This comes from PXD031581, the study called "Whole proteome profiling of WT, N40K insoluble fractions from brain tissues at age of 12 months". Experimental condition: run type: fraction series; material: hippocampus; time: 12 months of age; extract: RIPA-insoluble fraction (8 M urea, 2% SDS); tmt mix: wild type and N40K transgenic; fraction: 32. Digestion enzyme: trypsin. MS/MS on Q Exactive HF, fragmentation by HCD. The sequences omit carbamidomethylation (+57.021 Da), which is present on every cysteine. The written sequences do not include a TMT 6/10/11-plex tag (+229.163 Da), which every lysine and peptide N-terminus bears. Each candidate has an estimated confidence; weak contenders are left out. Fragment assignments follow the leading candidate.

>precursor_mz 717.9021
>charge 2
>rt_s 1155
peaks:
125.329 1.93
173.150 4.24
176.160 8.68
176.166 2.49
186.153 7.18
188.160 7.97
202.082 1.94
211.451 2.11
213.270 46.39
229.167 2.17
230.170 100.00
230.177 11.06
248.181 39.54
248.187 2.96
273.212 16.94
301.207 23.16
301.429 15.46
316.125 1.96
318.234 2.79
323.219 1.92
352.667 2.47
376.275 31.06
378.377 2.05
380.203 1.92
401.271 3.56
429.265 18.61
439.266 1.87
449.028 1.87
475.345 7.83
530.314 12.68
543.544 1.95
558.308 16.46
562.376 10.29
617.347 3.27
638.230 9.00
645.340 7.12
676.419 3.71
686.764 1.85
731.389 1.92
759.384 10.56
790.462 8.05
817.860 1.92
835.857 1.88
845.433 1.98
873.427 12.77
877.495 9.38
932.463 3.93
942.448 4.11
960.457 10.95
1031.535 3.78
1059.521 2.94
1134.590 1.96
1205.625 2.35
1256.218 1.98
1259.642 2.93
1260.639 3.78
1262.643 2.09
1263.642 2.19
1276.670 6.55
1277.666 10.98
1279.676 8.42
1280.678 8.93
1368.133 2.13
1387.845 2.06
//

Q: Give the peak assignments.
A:
230.170: intact tag
273.212: a1
301.207: b1
316.125: int. SNN
376.275: y1
401.271: a2
429.265: b2
475.345: y2
530.314: a3
558.308: b3
562.376: y3
617.347: a4
645.340: b4
676.419: y4
731.389: a5
759.384: b5
790.462: y5
845.433: a6
873.427: b6
877.495: y6
932.463: a7
942.448: b7-H2O
960.457: b7
1031.535: a8
1059.521: b8
1134.590: y8

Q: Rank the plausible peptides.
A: AQESNNSVK (confidence 99%)

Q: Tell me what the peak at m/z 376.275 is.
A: The peak at m/z 376.275 is the ion y1, which here means the last residue (K), charge 1+.

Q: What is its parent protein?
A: Activating signal cointegrator 1 (Trip4, Q9QXN3), residues 136 to 144.